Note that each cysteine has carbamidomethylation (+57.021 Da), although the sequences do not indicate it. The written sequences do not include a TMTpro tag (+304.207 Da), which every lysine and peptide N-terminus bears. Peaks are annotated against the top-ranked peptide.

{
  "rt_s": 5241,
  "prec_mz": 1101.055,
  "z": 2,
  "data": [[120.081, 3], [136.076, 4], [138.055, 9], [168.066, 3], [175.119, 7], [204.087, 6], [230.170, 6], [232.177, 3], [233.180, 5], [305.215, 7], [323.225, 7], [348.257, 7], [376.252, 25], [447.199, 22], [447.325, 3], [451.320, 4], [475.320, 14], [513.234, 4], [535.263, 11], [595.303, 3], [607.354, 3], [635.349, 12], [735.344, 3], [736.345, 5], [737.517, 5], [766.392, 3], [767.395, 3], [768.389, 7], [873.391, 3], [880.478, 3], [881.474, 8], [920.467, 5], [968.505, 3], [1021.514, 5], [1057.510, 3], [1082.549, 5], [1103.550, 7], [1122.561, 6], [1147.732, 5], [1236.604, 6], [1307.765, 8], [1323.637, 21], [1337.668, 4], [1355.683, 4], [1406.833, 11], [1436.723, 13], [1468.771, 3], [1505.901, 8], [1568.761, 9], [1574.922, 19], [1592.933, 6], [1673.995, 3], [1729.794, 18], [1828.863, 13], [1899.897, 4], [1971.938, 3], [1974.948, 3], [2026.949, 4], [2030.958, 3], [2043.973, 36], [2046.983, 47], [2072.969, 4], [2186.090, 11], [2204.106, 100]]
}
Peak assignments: y1 +R 175.119, y4 +AW(+31.99)A 535.263, y6 +AE 735.344, b1 +A 376.252, b2 +V 475.320, b3 +C 635.349, b4 +M 766.392, y3-NH3 447.199, y10-H2O 1103.550, a1 348.257, a2 447.325, a3 607.354, whole tag 305.215
Candidate sequences: {"AVCMLSNTTAIAEAW(+31.99)AR": "40%"}
Neutral mass: 2200.095 Da

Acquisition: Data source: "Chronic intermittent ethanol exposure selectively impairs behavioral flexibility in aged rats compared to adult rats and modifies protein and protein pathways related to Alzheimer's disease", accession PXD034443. The sample is from Rattus norvegicus. Sample conditions: material: hippocampus; time: aged (70 weeks old at start); tmt mix: ethanol gavage and water gavage rats; fraction: 13. The peptides result from digestion with trypsin. The mass spectrometer was Q Exactive HF.